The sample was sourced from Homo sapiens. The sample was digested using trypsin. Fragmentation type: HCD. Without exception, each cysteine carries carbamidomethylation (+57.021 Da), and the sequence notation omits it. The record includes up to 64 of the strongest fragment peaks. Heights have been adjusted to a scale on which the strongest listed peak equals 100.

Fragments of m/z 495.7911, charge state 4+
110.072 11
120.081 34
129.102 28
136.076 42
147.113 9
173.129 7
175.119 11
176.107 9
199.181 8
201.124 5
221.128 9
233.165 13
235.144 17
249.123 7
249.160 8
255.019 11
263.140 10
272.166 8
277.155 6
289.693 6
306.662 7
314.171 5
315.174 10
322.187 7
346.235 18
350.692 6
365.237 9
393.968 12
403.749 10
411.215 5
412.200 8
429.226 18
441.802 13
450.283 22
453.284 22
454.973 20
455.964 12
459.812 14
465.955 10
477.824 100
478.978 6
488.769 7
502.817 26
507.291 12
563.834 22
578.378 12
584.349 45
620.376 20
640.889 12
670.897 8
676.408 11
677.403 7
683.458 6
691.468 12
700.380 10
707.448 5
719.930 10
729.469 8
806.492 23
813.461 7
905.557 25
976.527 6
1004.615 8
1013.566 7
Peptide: KYHISALYVVDLKKFR - 0.99
Mods: none
Mass error: -0.2 ppm
Order taken from the database: K1-H3
Fragment matches: 110.072 [immonium H]; 120.081 [immonium F]; 136.076 [immonium Y]; 173.129 [int(IS-CO)]; 175.119 [y1]; 201.124 [int(IS)]; 235.144 [int(YV-CO)]; 249.160 [int(LY-CO)]; 263.140 [int(YV)]; 277.155 [int(LY)]; 289.693 [y4++]; 306.662 [b5-NH3++]; 314.171 [int(VVD)]; 315.174 [b5++]; 322.187 [y2]; 346.235 [y5++]; 350.692 [b6++]; 403.749 [y6++]; 411.215 [b3-H2O]; 412.200 [b3-NH3]; 429.226 [b3]; 450.283 [y3]; 453.284 [y7++]; 488.769 [b8++]; 502.817 [y8++]; 578.378 [y4]; 584.349 [y9++]; 640.889 [y10++]; 676.408 [y11++]; 691.468 [y5]; 700.380 [b6]; 719.930 [y12++]; 806.492 [y6]; 813.461 [b7]; 905.557 [y7]; 976.527 [b8]